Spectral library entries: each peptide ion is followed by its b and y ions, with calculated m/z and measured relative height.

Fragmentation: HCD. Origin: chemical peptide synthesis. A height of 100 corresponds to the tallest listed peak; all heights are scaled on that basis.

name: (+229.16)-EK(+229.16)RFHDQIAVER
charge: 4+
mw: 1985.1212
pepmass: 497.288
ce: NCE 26
Peak m/z, Height, ion
175.119, 20, y1
291.529, 1, b3³⁺
359.213, 1, b1
386.238, 5, b5³⁺
403.230, 3, y3
424.580, 100, b6³⁺
467.266, 13, b7³⁺
474.267, 9, y4
484.251, 1, y8²⁺
504.961, 11, b8³⁺
528.640, 21, b9³⁺
543.312, 2, y11³⁺
557.786, 1, y9²⁺
561.663, 14, b10³⁺
578.853, 2, b5²⁺
587.351, 5, y5
604.677, 36, b11³⁺
636.367, 2, b6²⁺
700.396, 3, b7²⁺
715.410, 33, y6
792.457, 5, b9²⁺
830.437, 2, y7
841.991, 2, b10²⁺

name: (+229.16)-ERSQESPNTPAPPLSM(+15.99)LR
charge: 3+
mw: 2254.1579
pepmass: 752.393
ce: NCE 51
Peak m/z, Height, ion
175.119, 100, y1
258.161, 20, b2²⁺
288.203, 36, y2
301.677, 10, b3²⁺
359.213, 47, b1
365.706, 19, b4²⁺
366.707, 4, y6²⁺
415.234, 8, y7²⁺
430.227, 45, b5²⁺
473.743, 27, b6²⁺
499.279, 9, y9²⁺
515.314, 17, b2
522.270, 26, y4
579.291, 40, b8²⁺
602.346, 44, b3
629.815, 7, b9²⁺
635.354, 10, y5
678.341, 4, b10²⁺
730.405, 13, b4
732.407, 9, y6
859.447, 29, b5
946.479, 13, b6
1157.575, 8, b8
1258.623, 3, b9

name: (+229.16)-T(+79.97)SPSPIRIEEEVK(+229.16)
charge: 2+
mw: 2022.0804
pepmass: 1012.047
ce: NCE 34
Peak m/z, Height, ion
376.276, 84, y1
411.184, 13, b1
475.344, 45, y2
498.216, 3, b2
604.387, 24, y3
671.401, 11, y9²⁺
733.429, 23, y4
763.443, 50, y11²⁺
806.959, 100, y12²⁺
862.472, 12, y5
975.556, 12, y6
1131.657, 2, y7
1341.794, 5, y9
1428.826, 3, y10
1525.879, 16, y11
1612.911, 9, y12

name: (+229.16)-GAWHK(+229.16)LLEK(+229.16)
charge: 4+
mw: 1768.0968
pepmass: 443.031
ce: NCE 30
Peak m/z, Height, ion
287.192, 2, b1
341.187, 42, b4²⁺
346.880, 100, b5³⁺
358.229, 13, b2
366.247, 7, y4²⁺
376.276, 75, y1
384.574, 47, b6³⁺
409.273, 6, y6³⁺
422.269, 11, b7³⁺
465.283, 3, b8³⁺
471.299, 4, y7³⁺
505.318, 60, y2
519.816, 19, b5²⁺
544.308, 21, b3
544.876, 55, y5²⁺
613.405, 9, y6²⁺
618.402, 63, y3
731.486, 31, y4

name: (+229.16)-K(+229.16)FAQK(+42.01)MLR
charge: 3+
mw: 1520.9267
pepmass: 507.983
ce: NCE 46
Peak m/z, Height, ion
175.119, 100, y1
288.203, 11, y2
294.218, 15, b1²⁺
367.752, 12, b2²⁺
403.270, 25, b3²⁺
419.243, 11, y3
467.300, 35, b4²⁺
552.352, 28, b5²⁺
587.428, 8, b1
589.349, 14, y4
717.408, 9, y5
788.445, 12, y6
805.534, 5, b3
933.592, 8, b4
935.513, 17, y7

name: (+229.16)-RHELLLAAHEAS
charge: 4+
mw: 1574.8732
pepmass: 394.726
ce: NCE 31
Peak m/z, Height, ion
106.050, 13, y1
218.129, 2, b3³⁺
262.169, 4, b2²⁺
326.690, 46, b3²⁺
383.232, 68, b4²⁺
386.271, 2, b1
424.258, 8, b9³⁺
439.774, 100, b5²⁺
443.188, 6, y4
467.272, 11, b10³⁺
490.951, 4, b11³⁺
496.316, 31, b6²⁺
514.226, 8, y5
531.835, 28, b7²⁺
567.353, 54, b8²⁺
585.263, 12, y6
635.883, 2, b9²⁺
652.373, 1, b3
698.347, 2, y7
765.457, 4, b4
878.541, 1, b5
1133.699, 2, b8

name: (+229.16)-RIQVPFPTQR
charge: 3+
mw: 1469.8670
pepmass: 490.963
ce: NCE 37
Peak m/z, Height, ion
175.119, 48, y1
193.639, 8, b1²⁺
250.181, 2, b2²⁺
251.143, 5, y4²⁺
303.178, 3, y2
314.211, 27, b3²⁺
363.745, 19, b4²⁺
373.203, 4, y6²⁺
386.271, 5, b1
404.225, 8, y3
412.271, 39, b5²⁺
485.805, 64, b6²⁺
499.355, 21, b2
501.278, 83, y4
534.332, 5, b7²⁺
584.856, 11, b8²⁺
627.414, 15, b3
648.346, 27, y5
648.885, 8, b9²⁺
726.482, 13, b4
745.399, 100, y6
844.468, 7, y7
970.604, 18, b6
1085.610, 4, y9

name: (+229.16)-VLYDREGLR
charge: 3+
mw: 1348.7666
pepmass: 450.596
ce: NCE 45
Peak m/z, Height, ion
173.116, 5, y3²⁺
175.119, 84, y1
288.203, 7, y2
315.688, 22, y5²⁺
329.239, 100, b1
345.224, 40, y3
373.201, 2, y6²⁺
438.761, 10, b5²⁺
442.323, 59, b2
454.733, 4, y7²⁺
474.267, 29, y4
503.282, 4, b6²⁺
511.275, 7, y8²⁺
531.793, 5, b7²⁺
605.386, 10, b3
630.368, 2, y5
720.413, 15, b4
908.458, 1, y7

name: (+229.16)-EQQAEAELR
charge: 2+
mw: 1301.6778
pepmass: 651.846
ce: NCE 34
Peak m/z, Height, ion
175.119, 81, y1
288.203, 100, y2
359.213, 35, b1
408.714, 2, y7²⁺
417.246, 4, y3
487.271, 28, b2
488.283, 36, y4
615.330, 44, b3
617.325, 6, y5
686.367, 38, b4
688.362, 14, y6
815.410, 58, b5
816.421, 26, y7
886.447, 36, b6
944.480, 24, y8
1015.489, 44, b7
1128.573, 12, b8

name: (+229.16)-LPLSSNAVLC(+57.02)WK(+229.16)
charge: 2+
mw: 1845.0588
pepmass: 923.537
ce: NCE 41
Peak m/z, Height, ion
343.254, 100, b1
376.276, 61, y1
440.307, 12, b2
553.391, 11, b3
562.355, 43, y2
640.423, 10, b4
722.386, 45, y3
727.455, 7, b5
835.470, 36, y4
841.498, 19, b6
912.535, 20, b7
934.538, 10, y5
1005.575, 8, y6
1011.604, 12, b8
1119.618, 4, y7
1124.688, 4, b9
1206.650, 5, y8
1284.718, 3, b10
1293.682, 5, y9
1503.819, 8, y11

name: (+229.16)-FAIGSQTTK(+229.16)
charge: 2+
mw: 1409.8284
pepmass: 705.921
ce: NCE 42
Peak m/z, Height, ion
376.276, 40, y1
377.239, 90, b1
448.276, 100, b2
477.323, 25, y2
561.360, 28, b3
578.371, 20, y3
618.381, 15, b4
705.413, 13, b5
706.430, 24, y4
793.462, 7, y5
833.472, 10, b6
850.483, 24, y6
934.520, 5, b7
963.567, 9, y7
1034.604, 9, y8

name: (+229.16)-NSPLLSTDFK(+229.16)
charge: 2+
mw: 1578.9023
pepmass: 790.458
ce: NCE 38
Peak m/z, Height, ion
344.213, 89, b1
376.276, 42, y1
431.245, 80, b2
523.344, 100, y2
528.298, 5, b3
638.371, 12, y3
641.382, 28, b4
739.419, 12, y4
754.466, 20, b5
826.451, 25, y5
841.498, 7, b6
939.535, 11, y6
942.546, 3, b7
1052.619, 3, y7
1057.573, 18, b8
1149.672, 15, y8
1204.641, 2, b9
1236.704, 4, y9